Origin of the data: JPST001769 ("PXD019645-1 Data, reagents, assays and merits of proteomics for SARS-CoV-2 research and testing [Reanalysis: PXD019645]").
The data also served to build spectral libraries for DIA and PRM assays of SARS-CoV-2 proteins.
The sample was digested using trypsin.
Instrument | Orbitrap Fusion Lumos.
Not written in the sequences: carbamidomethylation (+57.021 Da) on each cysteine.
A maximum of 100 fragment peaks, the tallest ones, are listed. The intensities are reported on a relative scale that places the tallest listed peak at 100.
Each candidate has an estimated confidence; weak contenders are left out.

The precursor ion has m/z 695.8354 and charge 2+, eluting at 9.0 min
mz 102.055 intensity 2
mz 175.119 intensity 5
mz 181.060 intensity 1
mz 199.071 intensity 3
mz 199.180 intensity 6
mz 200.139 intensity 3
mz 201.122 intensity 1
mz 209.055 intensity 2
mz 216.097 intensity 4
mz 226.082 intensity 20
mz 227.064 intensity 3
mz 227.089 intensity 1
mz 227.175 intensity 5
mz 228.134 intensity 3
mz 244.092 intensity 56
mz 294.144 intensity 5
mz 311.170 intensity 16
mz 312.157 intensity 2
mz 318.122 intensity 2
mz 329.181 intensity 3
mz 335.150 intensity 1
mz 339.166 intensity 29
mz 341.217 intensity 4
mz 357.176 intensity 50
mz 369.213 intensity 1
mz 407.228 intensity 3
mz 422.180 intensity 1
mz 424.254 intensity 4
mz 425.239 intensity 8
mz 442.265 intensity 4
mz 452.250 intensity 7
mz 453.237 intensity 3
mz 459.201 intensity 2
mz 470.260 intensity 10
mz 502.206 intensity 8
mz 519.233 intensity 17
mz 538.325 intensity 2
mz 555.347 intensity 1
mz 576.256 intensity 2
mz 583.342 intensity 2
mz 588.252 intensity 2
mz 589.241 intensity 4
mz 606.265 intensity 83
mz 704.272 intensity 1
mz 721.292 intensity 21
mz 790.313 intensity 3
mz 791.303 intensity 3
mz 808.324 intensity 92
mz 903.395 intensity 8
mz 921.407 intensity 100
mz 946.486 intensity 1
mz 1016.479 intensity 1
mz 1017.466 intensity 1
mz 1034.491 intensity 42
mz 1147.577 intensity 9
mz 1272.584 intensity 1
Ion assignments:
mz,ion
175.119,y1
335.150,y2
422.180,y3
519.233,y4
606.265,y5
721.292,y6
808.324,y7
921.407,y8
1034.491,y9
1147.577,y10
244.092,b2
357.176,b3
470.260,b4
583.342,b5
318.122,y2-NH3
502.206,y4-NH3
588.252,y5-H2O
589.241,y5-NH3
704.272,y6-NH3
790.313,y7-H2O
791.303,y7-NH3
903.395,y8-H2O
1016.479,y9-H2O
1017.466,y9-NH3
226.082,b2-H2O
227.064,b2-NH3
339.166,b3-H2O
452.250,b4-H2O
453.237,b4-NH3
102.055,a1
216.097,a2
329.181,a3
442.265,a4
555.347,a5
199.180,internal-LL-CO
200.139,internal-NL-CO
201.122,internal-LS
227.175,internal-LL
228.134,internal-NL
341.217,internal-NLL
Candidates:
1) ENLLLSDSPSCR	99%
PTMs: only the fixed ones; Chemical formula: C56H95N17O22S; Calculated monoisotopic mass: 1389.6558 Da; Error: +0.3 ppm; Order not shown by the fragments: E1-N2